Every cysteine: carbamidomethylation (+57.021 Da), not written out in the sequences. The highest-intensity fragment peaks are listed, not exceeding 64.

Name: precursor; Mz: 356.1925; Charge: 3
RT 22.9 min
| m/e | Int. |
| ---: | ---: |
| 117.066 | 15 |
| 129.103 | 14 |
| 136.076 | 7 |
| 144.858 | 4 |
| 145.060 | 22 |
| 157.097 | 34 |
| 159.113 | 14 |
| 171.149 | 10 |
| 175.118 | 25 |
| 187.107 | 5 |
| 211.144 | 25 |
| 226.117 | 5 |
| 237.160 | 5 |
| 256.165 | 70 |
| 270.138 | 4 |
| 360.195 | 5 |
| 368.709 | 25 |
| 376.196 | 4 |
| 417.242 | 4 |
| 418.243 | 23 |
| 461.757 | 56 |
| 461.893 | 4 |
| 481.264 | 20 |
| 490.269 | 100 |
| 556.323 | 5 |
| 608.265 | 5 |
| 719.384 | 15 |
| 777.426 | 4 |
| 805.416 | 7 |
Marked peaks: 490.269 is y_8++, 461.757 is y_7++, 175.118 is y_1, 368.709 is y_5++, 418.243 is y_6++, 145.060 is b_2, 481.264 is y_8-H2O++, 117.066 is a_2, 719.384 is y_5-NH3, 159.113 is int(SV-CO), 136.076 is Y immonium, 187.107 is int(SV), 556.323 is y_4-NH3, 360.195 is y_5-NH3++, 417.242 is y_3
Best candidate: SGSVYRLER (prob. 99%)
Formula: C45H75N15O15; Precursor mass error: -1.0 ppm

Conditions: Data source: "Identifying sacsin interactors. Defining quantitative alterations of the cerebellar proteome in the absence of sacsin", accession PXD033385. Organisms in this study: Homo sapiens and Mus musculus. Sample details: strain: C57BL/6; material: cerebellum; genotype: Sacs knockout; extract: whole tissue lysate (8 M urea); method: Orbitrap Exploris 480. Peptides were produced with trypsin as the protease. Fragmentation mode: HCD.